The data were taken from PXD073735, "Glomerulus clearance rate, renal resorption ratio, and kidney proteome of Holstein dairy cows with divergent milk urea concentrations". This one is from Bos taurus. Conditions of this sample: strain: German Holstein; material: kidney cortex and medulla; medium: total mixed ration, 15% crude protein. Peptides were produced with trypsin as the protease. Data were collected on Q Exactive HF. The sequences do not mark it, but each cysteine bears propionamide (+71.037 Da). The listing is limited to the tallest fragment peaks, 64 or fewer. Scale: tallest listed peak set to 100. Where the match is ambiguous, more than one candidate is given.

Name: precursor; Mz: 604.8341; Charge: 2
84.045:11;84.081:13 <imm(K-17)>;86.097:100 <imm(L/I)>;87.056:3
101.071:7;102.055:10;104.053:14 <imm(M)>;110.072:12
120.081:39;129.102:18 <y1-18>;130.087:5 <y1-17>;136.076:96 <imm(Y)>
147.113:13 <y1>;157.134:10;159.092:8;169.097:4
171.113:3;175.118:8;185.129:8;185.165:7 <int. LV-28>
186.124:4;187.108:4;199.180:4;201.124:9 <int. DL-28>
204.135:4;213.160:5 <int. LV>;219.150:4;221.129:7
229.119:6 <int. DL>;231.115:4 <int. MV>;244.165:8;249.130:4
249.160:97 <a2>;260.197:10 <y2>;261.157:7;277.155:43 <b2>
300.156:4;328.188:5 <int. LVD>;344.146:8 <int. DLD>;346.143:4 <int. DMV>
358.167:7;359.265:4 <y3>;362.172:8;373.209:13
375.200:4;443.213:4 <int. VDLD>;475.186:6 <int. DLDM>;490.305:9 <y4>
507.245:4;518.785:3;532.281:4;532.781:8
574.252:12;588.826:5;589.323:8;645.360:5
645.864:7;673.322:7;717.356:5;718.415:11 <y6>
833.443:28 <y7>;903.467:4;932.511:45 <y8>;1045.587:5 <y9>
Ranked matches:
- YLVDLDMVLK (confidence 0.99)
PTMs: none | Share of listed intensity explained: 67% | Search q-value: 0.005 | Observed mass: 1207.654 Da | Termini: one end was not made by the enzyme | Order not fixed by the main ion series: L5-D6